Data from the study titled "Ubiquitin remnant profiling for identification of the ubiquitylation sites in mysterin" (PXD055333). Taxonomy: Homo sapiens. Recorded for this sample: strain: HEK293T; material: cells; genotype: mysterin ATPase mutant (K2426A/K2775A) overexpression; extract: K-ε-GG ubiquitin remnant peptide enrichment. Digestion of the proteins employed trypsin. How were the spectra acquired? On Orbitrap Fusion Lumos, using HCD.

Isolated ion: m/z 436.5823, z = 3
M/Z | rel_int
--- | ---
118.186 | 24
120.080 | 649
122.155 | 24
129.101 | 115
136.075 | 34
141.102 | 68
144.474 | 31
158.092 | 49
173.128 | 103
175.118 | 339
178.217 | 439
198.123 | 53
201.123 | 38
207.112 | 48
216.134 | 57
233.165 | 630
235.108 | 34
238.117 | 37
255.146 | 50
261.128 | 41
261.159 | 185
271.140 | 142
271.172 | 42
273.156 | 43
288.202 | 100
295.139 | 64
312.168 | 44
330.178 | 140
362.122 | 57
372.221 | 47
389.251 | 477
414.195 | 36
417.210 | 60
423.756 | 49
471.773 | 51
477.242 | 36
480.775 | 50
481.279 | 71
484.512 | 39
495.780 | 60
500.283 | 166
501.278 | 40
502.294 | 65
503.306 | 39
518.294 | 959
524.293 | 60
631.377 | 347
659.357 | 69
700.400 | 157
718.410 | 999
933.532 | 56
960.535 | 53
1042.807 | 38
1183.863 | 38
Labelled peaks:
175.118,y1 +R
288.202,y2 +L
389.251,y3 +T
518.294,y4 +E
631.377,y5 +I
718.410,y6 +S
480.775,y7++ +K[GG]
524.293,y8++ +S
261.159,b2 +LF
158.092,y1-NH3
372.221,y3-NH3
500.283,y4-H2O
700.400,y6-H2O
471.773,y7-H2O++
330.178,b3-H2O
659.357,b5-H2O
233.165,a2
173.128,int SI-CO
201.123,int SI
207.112,int FS-CO
235.108,int FS
417.210,int SK[GG]S
477.242,int FSK[GG]
120.080,imm(F)
Peptide: LFSK[GG]SIETLR, 99%
Formula: C58H98N16O18 | Monoisotopic mass: 1306.7245 Da | Matched intensity: 75% | Taxon: Homo sapiens | Stretches of unproven order: L1-F2